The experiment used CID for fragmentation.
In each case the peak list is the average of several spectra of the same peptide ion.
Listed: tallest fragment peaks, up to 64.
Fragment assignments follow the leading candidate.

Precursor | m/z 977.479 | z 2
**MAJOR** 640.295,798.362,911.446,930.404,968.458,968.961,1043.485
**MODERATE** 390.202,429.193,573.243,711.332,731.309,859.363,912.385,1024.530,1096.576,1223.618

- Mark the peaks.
  390.202,y3
640.295,y5
711.332,y6
798.362,y7
911.446,y8
1024.530,y9
1223.618,y12
429.193,b4
573.243,b6
731.309,b8
859.363,b10
930.404,b11
1043.485,b12
912.385,b11-H2O
968.458,prec-H2O^2
968.961,prec-H2O^2 iso1

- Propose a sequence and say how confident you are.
  LAEDGSGTGAALLSASYSQR - 99%